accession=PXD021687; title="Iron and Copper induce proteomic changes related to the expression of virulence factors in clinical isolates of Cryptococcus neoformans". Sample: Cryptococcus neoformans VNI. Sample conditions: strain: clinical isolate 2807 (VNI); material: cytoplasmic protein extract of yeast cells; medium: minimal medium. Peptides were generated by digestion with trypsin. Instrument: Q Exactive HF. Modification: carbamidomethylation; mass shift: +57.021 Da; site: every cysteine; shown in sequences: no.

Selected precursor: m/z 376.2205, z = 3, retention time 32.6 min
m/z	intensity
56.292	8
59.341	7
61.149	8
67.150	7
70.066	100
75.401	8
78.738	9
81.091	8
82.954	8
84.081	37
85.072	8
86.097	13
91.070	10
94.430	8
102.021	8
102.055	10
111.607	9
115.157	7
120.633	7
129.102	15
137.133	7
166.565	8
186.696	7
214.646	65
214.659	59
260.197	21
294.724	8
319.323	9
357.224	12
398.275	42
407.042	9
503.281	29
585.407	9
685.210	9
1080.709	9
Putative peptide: KVLGPEGADIK
Confidence: highly likely, 90%
PTMs: none | Elemental formula: C50H87N13O16 | Mass error: +0.3 ppm | Intensity explained: 44% | Source protein: Pyruvate kinase (CNAG_01820, J9VX99) | Organism: Cryptococcus neoformans | Measured neutral mass: 1125.640 Da | Order not fixed by the main ion series: K1-G4, P5-E6, G7-D9, I10-K11
Fragment annotation:
260.197 → y2
503.281 → y5
398.275 → b4
129.102 → y1-H2O
70.066 → imm P
84.081 → imm K-NH3
86.097 → imm L/I
102.055 → imm E